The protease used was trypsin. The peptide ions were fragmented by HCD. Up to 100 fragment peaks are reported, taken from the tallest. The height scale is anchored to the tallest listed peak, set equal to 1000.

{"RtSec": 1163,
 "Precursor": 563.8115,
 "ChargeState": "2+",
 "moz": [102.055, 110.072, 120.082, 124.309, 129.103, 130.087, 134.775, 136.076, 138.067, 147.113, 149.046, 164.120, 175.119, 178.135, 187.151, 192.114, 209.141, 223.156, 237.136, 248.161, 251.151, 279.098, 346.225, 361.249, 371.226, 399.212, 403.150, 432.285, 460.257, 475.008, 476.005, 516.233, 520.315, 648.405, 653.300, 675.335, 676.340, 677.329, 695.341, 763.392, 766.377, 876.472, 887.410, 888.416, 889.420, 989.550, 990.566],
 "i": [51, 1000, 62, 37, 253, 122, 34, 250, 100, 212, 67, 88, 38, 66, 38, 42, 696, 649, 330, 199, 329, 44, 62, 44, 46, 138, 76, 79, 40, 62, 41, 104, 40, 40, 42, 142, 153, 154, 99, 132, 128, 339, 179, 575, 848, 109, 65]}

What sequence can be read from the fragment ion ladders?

The precursor sits at m/z 563.8115 with charge 2+, so the neutral mass is 1125.608 Da.

Stepping through the y ions from the C-terminus, beginning from water plus a proton (19.018):
y1 147.113: +128.095 = K
y2 248.161: +101.048 = T
y3 361.249: +113.088 = L/I
y4 432.285: +71.036 = A
y ion 763.392: +331.107 = residues not identified by this step
y ion 876.472: +113.080 = L/I
y ion 989.550: +113.078 = L/I
The last y ion falls 137.07 short of MH+, which corresponds to H

b series, N-terminal end first, starting from the mass of a proton (1.007):
b2 251.151: +250.144 = perhaps H + L/I (order unknown)
b ion 695.341: +444.190 = residues not identified by this step
b ion 766.377: +71.036 = A
Remainder from the last b ion to MH+ minus water: 342.23 = residues not identified by this step

Sequence with mass gaps: HLL{331.107}ALTK. Leu and Ile weigh the same, so both are written L.

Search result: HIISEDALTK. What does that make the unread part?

- SED: calculated 331.102, observed 331.107
Its calculated mass is 1125.603 Da, and the precursor gives 1125.608.

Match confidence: 99%
Interpreted peaks:
imm. E: 102.055
imm. H: 110.072
y1-H2O: 129.103
y1-NH3: 130.087
y1: 147.113
a2: 223.156
y2: 248.161
b2: 251.151
b3-H2O: 346.225
y3: 361.249
SEDA internal: 403.150
y4: 432.285
b6-H2O: 677.329
b6: 695.341
y7: 763.392
b7: 766.377
y8: 876.472
y9: 989.550